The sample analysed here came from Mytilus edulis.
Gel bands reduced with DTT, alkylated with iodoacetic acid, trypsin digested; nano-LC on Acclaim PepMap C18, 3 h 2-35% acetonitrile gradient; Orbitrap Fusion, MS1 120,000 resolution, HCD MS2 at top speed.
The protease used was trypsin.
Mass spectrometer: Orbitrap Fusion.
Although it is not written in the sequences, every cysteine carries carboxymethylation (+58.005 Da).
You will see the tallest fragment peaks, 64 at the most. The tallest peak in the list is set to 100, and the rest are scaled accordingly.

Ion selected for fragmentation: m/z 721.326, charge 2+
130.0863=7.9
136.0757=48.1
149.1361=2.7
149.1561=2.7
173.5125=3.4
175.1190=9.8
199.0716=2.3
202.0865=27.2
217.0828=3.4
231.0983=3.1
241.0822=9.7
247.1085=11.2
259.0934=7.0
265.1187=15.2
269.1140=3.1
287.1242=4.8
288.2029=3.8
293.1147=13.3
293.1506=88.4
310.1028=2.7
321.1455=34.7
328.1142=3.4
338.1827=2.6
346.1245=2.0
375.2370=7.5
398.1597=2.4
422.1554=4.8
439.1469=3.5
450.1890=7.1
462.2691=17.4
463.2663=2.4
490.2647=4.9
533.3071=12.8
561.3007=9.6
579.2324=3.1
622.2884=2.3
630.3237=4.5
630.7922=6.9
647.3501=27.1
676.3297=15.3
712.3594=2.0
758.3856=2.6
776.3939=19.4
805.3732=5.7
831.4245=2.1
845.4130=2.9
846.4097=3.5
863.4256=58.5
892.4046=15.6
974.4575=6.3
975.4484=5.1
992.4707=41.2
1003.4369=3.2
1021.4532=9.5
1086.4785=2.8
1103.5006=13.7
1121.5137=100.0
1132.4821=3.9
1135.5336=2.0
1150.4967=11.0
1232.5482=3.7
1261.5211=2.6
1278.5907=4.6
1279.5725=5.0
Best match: YE(me)E(me)ESENASSLR - fairly confident
Mods: methylation on E2 and methylation on E3; Calculated monoisotopic mass: 1440.6369 Da; From protein: Paramyosin (MEDL_24660, A0A8S3RM96); Protein's organism: Mytilus edulis; Precursor neutral mass: 1440.637 Da
Peak labels: imm(Y) 136.0757, y_1+ 175.1190, y_2+ 288.2029, internal ESE-H2O 328.1142, internal ESE 346.1245, y_3+ 375.2370, b_3+ 450.1890, y_4+ 462.2691, y_5+ 533.3071, b_4+ 579.2324, y_6-NH3+ 630.3237, y_11-H2O++ 630.7922, y_6+ 647.3501, y_7-H2O+ 758.3856, y_7+ 776.3939, y_8-H2O+ 845.4130, y_8+ 863.4256, y_9-H2O+ 974.4575, y_9-NH3+ 975.4484, y_9+ 992.4707, y_10+ 1135.5336, y_11+ 1278.5907